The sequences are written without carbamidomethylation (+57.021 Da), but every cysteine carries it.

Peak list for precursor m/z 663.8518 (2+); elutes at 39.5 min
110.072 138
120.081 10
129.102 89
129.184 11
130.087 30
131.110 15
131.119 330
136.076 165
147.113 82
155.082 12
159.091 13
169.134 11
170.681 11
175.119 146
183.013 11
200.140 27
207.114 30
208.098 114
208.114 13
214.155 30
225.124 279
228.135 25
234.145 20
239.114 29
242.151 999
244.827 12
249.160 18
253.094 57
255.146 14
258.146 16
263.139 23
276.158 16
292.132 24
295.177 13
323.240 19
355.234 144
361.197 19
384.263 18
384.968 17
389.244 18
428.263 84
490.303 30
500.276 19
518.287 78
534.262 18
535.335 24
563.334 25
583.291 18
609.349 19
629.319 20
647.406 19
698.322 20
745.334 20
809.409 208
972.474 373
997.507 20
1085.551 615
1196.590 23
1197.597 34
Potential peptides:
1) LQIYYQELEK 0.99
Mods: none | Chemical formula: C62H95N13O19 | Calculated monoisotopic mass: 1325.6867 Da | Explained intensity: 68% | Protein match: Cytoplasmic dynein 2 heavy chain 1 (DYNC2H1, Q8NCM8) | Protein positions: 1044-1053 | Measured neutral mass: 1325.689 Da | Stretches of unproven order: L1-Q2, Y4-Q6
Ion assignments: b(2) 242.151, y(8) 1085.551, y(7) 972.474, b(2)-NH3 225.124, b(6) 809.409, imm Y 136.076, b(3) 355.234, y(1)-H2O 129.102, y(1) 147.113, y(4) 518.287, y(1)-NH3 130.087, a(2) 214.155, int YQ 292.132, y(9)-NH3 1196.590, y(5)-NH3 629.319, y(4)-H2O 500.276, y(3) 389.244, y(2)-H2O 258.146, y(2) 276.158

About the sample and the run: The sample material stems from Homo sapiens. Peptides were generated by digestion with trypsin. For these spectra the fragmentation method was HCD.